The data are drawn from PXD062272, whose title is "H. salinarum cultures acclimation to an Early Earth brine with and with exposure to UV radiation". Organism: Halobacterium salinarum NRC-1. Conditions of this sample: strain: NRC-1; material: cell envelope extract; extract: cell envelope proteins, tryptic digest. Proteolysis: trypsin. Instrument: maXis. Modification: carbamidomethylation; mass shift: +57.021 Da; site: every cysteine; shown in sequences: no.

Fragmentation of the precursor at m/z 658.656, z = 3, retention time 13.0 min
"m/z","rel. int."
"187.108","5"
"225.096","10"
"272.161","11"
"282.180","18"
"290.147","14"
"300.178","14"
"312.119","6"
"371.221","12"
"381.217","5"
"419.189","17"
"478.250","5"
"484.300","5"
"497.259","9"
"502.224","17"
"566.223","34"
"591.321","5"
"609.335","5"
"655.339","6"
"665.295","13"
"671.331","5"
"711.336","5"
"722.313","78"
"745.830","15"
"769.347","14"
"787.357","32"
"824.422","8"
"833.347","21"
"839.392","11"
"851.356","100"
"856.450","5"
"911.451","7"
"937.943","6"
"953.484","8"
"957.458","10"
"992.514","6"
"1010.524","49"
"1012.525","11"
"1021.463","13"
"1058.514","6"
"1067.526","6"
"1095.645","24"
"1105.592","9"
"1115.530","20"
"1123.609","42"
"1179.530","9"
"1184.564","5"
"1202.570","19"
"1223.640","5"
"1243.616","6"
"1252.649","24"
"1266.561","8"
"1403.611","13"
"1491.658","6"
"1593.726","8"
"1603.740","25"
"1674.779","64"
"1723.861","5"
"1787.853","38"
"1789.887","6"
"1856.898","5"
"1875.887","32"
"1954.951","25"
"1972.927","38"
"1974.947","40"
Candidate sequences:
  VSIALSHSGTGIEGVM[Oxidation]EDR, probability 0.99
Mods: oxidation on M16
Calculated mass: 1972.9524 Da
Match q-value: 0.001
Fragment matches:
851.356	y(7)
722.313	y(6)
1674.779	y(16)
1010.524	b(11)
1123.609	b(12)
1787.853	y(17)
566.223	y(4)
787.357	y(7)-CH4SO
1603.740	y(15)
1252.649	b(13)
833.347	y(7)-H2O
1115.530	y(11)-CH4SO
1202.570	y(12)-CH4SO
282.180	b(3)-H2O
502.224	y(9)-H2O^2
419.189	y(3)
745.830	y(14)^2
290.147	y(2)
665.295	y(5)
1021.463	y(9)
1403.611	y(13)
272.161	internal-SIA
225.096	internal-SH
957.458	y(9)-CH4SO
1105.592	b(12)-H2O
1179.530	y(11)
1266.561	y(12)
937.943	y(18)^2
992.514	b(11)-H2O
655.339	b(14)^2
1058.514	y(10)-CH4SO
187.108	b(2)
1856.898	y(18)-H2O
1723.861	y(17)-CH4SO